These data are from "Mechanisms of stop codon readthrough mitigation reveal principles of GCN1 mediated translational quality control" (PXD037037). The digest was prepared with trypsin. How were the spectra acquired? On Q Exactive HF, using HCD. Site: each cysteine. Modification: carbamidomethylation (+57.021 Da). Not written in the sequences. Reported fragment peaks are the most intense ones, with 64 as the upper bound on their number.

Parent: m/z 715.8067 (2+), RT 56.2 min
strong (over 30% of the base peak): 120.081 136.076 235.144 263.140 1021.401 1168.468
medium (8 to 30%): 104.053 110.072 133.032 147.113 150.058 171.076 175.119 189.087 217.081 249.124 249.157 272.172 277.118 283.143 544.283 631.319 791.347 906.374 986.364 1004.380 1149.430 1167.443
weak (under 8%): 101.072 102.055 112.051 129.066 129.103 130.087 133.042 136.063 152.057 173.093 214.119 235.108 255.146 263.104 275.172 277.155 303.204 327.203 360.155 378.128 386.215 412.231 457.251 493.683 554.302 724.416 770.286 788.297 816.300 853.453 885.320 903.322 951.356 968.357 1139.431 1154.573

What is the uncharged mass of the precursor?
It is 1429.599 Da, since (m/z − 1.00728) × 2 gives that value.

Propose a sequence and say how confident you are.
{"VYFDDCSSANPR": "very strong, 99%"}

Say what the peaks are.
136.076 → Imm-Y
235.144 → a2
1168.468 → y10
263.140 → b2
120.081 → Imm-F
1021.401 → y9
791.347 → y7
272.172 → y2
631.319 → y6
906.374 → y8
1004.380 → y9-NH3
175.119 → y1
544.283 → y5
263.104 → int(FD)
255.146 → y2-NH3
386.215 → y3
360.155 → int(SSAN)
235.108 → int(FD-CO)
378.128 → int(FDD)
457.251 → y4
133.042 → Imm-C(cam)
Looks chimeric with: FETAEEAVAAHAGK (2+), giving y1 147.113, y3 275.172, b2 277.118, y4 412.231, y6 554.302, y8 724.416, y9 853.453